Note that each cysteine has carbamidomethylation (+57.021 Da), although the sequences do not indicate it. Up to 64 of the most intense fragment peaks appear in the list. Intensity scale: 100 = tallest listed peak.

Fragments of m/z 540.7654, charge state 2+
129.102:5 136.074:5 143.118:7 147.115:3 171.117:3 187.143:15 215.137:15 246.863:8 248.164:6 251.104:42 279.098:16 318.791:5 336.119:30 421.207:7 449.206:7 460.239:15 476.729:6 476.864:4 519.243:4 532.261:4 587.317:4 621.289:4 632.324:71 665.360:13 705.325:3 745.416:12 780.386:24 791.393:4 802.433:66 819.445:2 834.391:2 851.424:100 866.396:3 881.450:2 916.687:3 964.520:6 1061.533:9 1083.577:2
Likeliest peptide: DYGITAPDTK - almost certain
PTMs: none | Elemental formula: C47H73N11O18 | Calculated mass: 1079.5135 Da | Share of listed intensity explained: 55% | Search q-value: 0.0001 | Measured neutral mass: 1079.516 Da
Fragment annotation:
129.102  y(1)-H2O
136.074  imm. Y
147.115  y(1)
248.164  y(2)
251.104  a(2)
279.098  b(2)
336.119  b(3)
421.207  a(4)
449.206  b(4)
460.239  y(4)
532.261  p-NH3++
621.289  b(6)
632.324  y(6)
745.416  y(7)
802.433  y(8)

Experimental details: Sample organism: Actinidia chinensis. EVs pelleted by ultracentrifugation (100000 g) from germination medium, lysed in RIPA, S-trap trypsin digestion, RP-HPLC (C18 microflow) on TripleTOF 6600+, data-dependent acquisition (Top 30). Conditions of this sample: material: extracellular vesicles from pollen; treatment: germinated pollen; medium: germination medium (10% sucrose, boric acid, calcium nitrate). The proteins had been digested by trypsin. Mass spectrometer used: TripleTOF 6600.